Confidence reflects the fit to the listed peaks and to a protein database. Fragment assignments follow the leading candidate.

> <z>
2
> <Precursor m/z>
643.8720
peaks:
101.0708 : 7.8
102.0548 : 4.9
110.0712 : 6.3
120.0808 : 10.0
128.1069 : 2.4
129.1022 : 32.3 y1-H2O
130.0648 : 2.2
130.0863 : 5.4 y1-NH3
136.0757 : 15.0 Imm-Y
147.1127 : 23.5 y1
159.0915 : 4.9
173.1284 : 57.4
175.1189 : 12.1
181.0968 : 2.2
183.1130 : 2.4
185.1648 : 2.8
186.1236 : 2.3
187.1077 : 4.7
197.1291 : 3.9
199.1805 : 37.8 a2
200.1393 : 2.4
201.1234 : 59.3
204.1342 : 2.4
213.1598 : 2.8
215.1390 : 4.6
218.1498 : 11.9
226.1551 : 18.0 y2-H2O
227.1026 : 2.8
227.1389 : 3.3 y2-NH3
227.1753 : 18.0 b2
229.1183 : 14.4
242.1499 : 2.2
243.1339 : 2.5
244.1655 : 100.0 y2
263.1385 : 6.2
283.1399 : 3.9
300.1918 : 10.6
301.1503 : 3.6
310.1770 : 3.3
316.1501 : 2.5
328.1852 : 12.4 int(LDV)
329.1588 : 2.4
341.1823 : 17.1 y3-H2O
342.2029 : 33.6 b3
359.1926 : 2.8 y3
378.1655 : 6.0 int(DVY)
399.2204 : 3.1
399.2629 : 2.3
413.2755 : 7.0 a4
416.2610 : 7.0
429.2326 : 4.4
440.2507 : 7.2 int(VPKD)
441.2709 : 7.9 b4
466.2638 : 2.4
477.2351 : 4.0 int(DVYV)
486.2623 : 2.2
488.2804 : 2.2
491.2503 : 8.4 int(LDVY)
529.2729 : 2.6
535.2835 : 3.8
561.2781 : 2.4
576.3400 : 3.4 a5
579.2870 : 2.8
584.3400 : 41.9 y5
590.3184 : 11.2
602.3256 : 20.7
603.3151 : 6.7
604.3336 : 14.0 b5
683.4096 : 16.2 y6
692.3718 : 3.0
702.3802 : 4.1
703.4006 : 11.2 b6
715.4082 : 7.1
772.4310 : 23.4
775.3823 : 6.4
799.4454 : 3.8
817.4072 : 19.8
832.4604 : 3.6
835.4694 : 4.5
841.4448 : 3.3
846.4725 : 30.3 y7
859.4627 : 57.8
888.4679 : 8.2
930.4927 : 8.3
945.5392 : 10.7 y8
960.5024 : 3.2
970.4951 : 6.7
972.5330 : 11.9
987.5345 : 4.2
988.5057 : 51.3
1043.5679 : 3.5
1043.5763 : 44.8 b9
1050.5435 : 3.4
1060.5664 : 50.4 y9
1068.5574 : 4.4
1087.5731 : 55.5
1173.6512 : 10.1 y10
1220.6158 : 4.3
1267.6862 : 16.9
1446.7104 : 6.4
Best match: ILDVYVPKDPK, confident
Modifications: none; Formula: C61H99N13O17; Calculated mass: 1285.7282 Da; Precursor error: +1.0 ppm; Intensity explained: 47%; Bonds covered: 9 of 10; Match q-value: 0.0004; Residues the ladder does not order: P7-K8

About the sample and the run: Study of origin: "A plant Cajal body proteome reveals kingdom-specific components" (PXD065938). Biological source: Nicotiana benthamiana. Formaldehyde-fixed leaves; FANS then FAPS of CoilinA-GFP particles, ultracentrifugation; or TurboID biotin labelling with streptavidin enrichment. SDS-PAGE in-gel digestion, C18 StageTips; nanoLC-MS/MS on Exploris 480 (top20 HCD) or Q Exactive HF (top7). Enzyme: trypsin. Fragment peaks have been charge-reduced to 1+ wherever their charge could be determined.